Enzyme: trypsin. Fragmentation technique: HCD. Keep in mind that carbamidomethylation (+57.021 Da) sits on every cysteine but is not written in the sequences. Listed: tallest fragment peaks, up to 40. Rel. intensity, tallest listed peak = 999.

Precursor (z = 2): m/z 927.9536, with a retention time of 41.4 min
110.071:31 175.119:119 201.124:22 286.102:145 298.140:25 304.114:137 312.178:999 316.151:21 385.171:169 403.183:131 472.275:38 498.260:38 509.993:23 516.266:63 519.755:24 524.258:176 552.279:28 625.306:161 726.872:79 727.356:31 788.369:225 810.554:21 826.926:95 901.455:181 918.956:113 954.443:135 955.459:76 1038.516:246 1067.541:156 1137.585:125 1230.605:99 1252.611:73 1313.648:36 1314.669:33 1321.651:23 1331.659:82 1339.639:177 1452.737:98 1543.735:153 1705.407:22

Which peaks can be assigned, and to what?
110.071 (imm. H), 175.119 (y(1)), 201.124 (TV internal), 286.102 (b(3)-18), 298.140 (DTV-18 internal), 304.114 (b(3)), 312.178 (y(2)), 316.151 (DTV internal), 385.171 (b(4)-18), 403.183 (b(4)), 498.260 (b(5)-18), 516.266 (b(5)), 519.755 (y(8)^2), 524.258 (y(4)), 625.306 (y(5)), 726.872 (y(12)^2), 788.369 (y(6)), 826.926 (y(14)^2), 901.455 (y(7)), 918.956 (precursor-18^2), 954.443 (b(9)), 1038.516 (y(8)), 1067.541 (b(10)), 1137.585 (y(9)), 1230.605 (b(11)), 1252.611 (y(10)), 1313.648 (b(12)-18), 1331.659 (b(12)), 1339.639 (y(11)), 1452.737 (y(12)), 1543.735 (b(14))

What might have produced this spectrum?
SDTVLSDVHLYTPN(deam)HR [99%]

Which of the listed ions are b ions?
b3, b4, b5, b9, b10, b11, b12 and b14.

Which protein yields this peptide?
Methyltransferase-like protein 22 (METTL22, Q9BUU2), residues 17 to 32.

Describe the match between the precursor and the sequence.
Compared with the calculated m/z (927.9527), the error amounts to +1.0 ppm.